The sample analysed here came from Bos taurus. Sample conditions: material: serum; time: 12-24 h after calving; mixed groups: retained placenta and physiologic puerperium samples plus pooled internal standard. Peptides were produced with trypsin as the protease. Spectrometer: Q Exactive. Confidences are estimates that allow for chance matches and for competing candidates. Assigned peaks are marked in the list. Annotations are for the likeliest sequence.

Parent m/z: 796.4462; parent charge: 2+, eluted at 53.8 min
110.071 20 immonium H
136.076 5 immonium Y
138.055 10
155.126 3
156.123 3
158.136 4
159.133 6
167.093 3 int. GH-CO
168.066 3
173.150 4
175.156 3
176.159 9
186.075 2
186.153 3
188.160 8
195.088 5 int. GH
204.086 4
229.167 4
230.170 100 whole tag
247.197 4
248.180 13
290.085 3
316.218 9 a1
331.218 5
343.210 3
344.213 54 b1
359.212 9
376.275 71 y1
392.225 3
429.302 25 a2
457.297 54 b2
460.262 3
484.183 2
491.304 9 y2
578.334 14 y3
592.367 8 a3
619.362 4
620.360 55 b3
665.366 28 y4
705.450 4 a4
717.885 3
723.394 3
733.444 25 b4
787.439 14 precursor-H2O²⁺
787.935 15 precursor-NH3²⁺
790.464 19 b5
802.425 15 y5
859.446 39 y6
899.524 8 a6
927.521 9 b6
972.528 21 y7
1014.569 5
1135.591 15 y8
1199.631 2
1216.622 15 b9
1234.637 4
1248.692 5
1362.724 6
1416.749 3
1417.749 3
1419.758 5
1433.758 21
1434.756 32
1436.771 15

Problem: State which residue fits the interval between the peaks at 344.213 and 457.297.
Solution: The difference is 113.084, which corresponds to leucine or isoleucine (L/I), residue mass 113.084.

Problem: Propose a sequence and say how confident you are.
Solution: (tmt)-NLYLGHSSDK(tmt) (prob. 99%)